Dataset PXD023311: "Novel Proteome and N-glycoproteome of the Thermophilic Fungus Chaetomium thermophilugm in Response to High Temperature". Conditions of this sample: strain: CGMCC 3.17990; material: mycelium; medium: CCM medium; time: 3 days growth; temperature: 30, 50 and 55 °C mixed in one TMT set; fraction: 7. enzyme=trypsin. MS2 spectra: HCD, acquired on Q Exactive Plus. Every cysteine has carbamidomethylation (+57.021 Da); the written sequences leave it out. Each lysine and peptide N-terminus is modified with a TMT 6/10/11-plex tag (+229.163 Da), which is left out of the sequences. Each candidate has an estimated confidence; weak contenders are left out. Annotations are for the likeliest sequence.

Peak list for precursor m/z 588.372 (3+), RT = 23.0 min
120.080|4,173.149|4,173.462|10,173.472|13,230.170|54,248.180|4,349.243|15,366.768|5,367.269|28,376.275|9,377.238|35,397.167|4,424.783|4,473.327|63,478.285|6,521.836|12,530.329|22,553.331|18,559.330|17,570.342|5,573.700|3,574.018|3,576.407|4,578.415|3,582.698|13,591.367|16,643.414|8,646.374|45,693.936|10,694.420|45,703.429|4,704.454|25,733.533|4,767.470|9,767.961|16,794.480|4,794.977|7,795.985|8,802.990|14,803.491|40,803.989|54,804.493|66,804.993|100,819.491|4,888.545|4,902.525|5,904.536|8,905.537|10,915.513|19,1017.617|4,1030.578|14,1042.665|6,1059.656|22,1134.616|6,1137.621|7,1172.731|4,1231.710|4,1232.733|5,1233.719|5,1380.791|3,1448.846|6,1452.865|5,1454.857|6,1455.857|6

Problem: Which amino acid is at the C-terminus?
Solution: Lysine, written K.

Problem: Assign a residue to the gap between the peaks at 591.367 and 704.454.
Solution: Here the gap is 113.087, a match for leucine or isoleucine (L/I) with its residue mass of 113.084.

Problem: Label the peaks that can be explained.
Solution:
376.275 → y1+
733.533 → y2+
367.269 → y2++
424.783 → y3++
1059.656 → y5+
530.329 → y5++
1172.731 → y6+
643.414 → y7++
693.936 → y8++
377.238 → b1+
478.285 → b2+
591.367 → b3+
704.454 → b4+
1030.578 → b7+
694.420 → b8++
349.243 → a1+
582.698 → p-NH3+++
120.080 → F immonium
230.170 → whole tag

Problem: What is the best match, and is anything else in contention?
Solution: FTLLPNDKK, 99%

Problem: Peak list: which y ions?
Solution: y1, y2, y3, y5, y6, y7 and y8.